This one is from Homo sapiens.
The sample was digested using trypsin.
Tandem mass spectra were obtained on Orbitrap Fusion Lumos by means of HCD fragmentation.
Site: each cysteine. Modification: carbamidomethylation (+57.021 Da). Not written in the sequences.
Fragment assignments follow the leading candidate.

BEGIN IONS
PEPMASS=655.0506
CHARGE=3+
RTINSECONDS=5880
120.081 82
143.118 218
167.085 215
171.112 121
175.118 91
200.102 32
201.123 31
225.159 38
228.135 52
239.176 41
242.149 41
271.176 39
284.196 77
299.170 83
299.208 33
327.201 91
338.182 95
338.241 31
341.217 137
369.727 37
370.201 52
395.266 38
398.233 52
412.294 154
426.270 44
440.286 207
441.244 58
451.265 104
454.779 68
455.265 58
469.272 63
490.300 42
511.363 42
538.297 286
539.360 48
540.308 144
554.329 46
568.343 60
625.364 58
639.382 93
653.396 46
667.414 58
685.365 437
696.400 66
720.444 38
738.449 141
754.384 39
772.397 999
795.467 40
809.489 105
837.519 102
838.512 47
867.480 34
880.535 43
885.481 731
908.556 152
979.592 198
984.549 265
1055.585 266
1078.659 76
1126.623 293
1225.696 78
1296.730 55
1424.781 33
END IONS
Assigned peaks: imm. F (120.081), a2 (143.118), b2 (171.112), y1 (175.118), GAA internal (200.102), LS internal (201.123), VGA internal (228.135), AAV internal (242.149), b3 (284.196), VGAA internal (299.170), VVGA internal (327.201), y2 (338.182), b4 (341.217), a5 (412.294), b5 (440.286), y3 (451.265), a6 (511.363), y4 (538.297), b6 (539.360), b8 (667.414), y5 (685.365), b9-H2O (720.444), b9 (738.449), y6-H2O (754.384), y6 (772.397), b10 (837.519), y7 (885.481), b11 (908.556), b12 (979.592), y8 (984.549), y9 (1055.585), b13 (1078.659), y10 (1126.623), y11 (1225.696), y12 (1296.730), y14 (1424.781)
Top hit: GLLGVVGAAVAAVLSFSLYR
Match probability: 99%
Lower-ranked matches: none close
Modifications: none | Elemental formula: C92H151N23O24 | Monoisotopic mass: 1962.1302 Da | Precursor error: -0.1 ppm | Matched intensity: 78% | Bonds covered: 17 of 19 | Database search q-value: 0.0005 | Taxon: Homo sapiens | Observed mass: 1962.130 Da | Stretches of unproven order: G1-L2, G7-A8